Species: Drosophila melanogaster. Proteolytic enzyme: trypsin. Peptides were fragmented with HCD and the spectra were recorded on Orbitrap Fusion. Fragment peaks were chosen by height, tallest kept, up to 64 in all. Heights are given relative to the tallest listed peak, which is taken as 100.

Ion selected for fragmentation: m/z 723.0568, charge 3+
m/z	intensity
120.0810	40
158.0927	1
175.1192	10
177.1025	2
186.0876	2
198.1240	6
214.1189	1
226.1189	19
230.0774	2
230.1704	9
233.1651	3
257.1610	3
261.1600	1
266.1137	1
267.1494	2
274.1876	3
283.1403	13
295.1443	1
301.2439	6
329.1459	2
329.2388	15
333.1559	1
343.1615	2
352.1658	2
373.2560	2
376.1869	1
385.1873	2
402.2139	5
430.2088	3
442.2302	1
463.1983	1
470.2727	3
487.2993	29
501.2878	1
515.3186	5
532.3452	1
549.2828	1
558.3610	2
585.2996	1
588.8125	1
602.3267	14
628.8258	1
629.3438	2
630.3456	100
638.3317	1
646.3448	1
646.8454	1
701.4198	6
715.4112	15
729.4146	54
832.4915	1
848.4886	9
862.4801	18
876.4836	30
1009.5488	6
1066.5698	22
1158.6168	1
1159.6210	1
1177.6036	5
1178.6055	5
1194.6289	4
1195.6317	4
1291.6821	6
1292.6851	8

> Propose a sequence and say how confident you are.
[+229.1629]-VWDVFPQGFFIDNVVR [very high]

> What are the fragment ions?
* 630.3456 = b3
* 729.4146 = b4
* 120.0810 = F immonium
* 876.4836 = b5
* 487.2993 = y4
* 1066.5698 = y9
* 226.1189 = int(PQ)
* 862.4801 = y7
* 329.2388 = b1
* 715.4112 = y6
* 602.3267 = y5
* 283.1403 = int(PQG)
* 175.1192 = y1
* 848.4886 = a5
* 230.1704 = intact tag
* 1292.6851 = y11 M+1
* 1009.5488 = y8
* 301.2439 = a1
* 1291.6821 = y11
* 701.4198 = a4
* 198.1240 = int(PQ-CO)
* 515.3186 = b2
* 1178.6055 = y10-NH3 M+1
* 1177.6036 = y10-NH3
* 1195.6317 = y10 M+1
* 1194.6289 = y10
* 257.1610 = y2-NH3
* 274.1876 = y2
* 470.2727 = y4-NH3
* 430.2088 = int(FPQG)
* 233.1651 = int(FI-CO)
* 329.1459 = int(DNV)
* 230.0774 = int(DN)
* 352.1658 = int(GFF)
* 373.2560 = y3
* 343.1615 = int(IDN)
* 186.0876 = int(QG)
* 267.1494 = int(FF-CO)
* 333.1559 = int(QGF)
* 585.2996 = y5-NH3
* 158.0927 = y1-NH3
* 588.8125 = y10-H2O++
* 1159.6210 = b8 M+1
* 214.1189 = int(NV)
* 442.2302 = int(IDNV)
* 646.8454 = y11++ M+1
* 376.1869 = int(FID)
* 295.1443 = int(FF)
* 1158.6168 = b8
* 646.3448 = y11++
* 261.1600 = int(FI)

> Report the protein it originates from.
Coenzyme Q8 (Coq8, Q9VYI6), residues 399 to 414.

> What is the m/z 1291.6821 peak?
m/z 1291.6821 = y11; the last 11 residues (PQGFFIDNVVR), charge 1+.

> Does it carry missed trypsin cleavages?
None present.